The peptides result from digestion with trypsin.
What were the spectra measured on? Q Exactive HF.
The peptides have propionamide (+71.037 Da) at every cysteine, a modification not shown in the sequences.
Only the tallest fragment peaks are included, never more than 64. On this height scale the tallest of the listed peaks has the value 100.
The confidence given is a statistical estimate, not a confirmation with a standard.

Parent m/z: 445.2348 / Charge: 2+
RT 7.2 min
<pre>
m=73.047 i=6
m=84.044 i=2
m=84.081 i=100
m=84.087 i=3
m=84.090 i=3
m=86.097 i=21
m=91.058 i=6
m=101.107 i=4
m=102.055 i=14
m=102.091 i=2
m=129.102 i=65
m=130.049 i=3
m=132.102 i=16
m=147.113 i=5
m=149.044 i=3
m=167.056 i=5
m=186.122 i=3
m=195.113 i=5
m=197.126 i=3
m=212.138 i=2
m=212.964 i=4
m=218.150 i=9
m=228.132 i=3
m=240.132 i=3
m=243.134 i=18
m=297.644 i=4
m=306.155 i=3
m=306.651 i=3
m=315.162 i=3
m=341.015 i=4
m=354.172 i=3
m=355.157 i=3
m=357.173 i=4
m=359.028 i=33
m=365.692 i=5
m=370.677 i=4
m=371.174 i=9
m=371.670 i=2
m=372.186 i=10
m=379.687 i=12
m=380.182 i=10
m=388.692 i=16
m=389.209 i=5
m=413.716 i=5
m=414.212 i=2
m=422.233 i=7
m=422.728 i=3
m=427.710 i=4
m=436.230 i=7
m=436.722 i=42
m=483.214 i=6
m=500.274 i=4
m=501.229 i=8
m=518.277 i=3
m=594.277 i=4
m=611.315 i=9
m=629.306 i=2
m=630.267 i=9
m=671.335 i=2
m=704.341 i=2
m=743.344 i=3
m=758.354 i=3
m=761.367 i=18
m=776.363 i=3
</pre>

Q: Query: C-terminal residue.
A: L/I (leucine or isoleucine).

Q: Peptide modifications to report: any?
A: None.

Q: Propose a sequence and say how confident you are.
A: KGGEKEEL
Estimated confidence: 0.99

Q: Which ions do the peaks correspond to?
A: E-H2O immonium 84.044, K-NH3 immonium 84.081, L/I immonium 86.097, a1 101.107, E immonium 102.055, y1 132.102, b2 186.122, y2-H2O 243.134, b6-H2O(2+) 306.155, b6-NH3(2+) 306.651, b6(2+) 315.162, b4-H2O 354.172, b4-NH3 355.157, b7-H2O(2+) 370.677, b7-NH3(2+) 371.174, b4 372.186, b7(2+) 379.687, precursor-H2O(2+) 436.230, precursor-NH3(2+) 436.722, b5 500.274, y4 518.277, b6-H2O 611.315, y5-H2O 629.306, y6 704.341, y7-H2O 743.344, b7 758.354, y7 761.367

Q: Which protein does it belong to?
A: Endoplasmic reticulum resident protein 29 (ERP29, P81623), residues 251 to 258.